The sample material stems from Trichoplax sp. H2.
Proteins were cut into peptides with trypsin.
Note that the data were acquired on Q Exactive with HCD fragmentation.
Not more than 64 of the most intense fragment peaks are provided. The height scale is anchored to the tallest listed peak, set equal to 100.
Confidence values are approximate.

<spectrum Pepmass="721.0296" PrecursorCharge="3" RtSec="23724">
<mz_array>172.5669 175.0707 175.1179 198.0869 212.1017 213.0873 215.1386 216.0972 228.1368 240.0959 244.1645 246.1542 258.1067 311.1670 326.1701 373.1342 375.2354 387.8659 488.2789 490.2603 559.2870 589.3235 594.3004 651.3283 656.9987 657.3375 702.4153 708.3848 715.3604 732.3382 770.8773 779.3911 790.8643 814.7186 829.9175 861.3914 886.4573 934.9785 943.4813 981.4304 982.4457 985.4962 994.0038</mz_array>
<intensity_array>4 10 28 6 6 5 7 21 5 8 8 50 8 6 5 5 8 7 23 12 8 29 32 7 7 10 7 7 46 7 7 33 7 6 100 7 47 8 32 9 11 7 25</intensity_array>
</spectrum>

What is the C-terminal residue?
Arginine [R].

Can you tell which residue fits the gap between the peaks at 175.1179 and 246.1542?
The peaks are 71.0363 apart, matching alanine (A) with residue mass 71.0371.

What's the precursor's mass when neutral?
In daltons, 2160.067, from (m/z − 1.00728) × 3.

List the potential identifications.
SSTNLTQEIARVEEDLEAR 99%

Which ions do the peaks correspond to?
b(2) 175.07; y(1) 175.12; internal TN-H2O 198.09; internal LT 215.14; internal TN 216.10; y(2) 246.15; b(3)-H2O 258.11; b(4)-NH3 373.13; y(4) 488.28; y(10)^2+ 594.30; b(13)^2+ 715.36; b(7) 732.34; b(14)-H2O^2+ 770.88; y(13)^2+ 779.39; y(14)^2+ 829.92; b(8) 861.39; y(15)^2+ 886.46; y(16)-NH3^2+ 934.98; y(16)^2+ 943.48; y(17)-NH3^2+ 985.50; y(17)^2+ 994.00

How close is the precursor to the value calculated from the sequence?
The m/z calculates to 721.0292, so the error is +0.5 ppm.

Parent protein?
peptidylprolyl isomerase (TRIADDRAFT_53397, B3RP42, Trichoplax adhaerens), residues 738 to 756.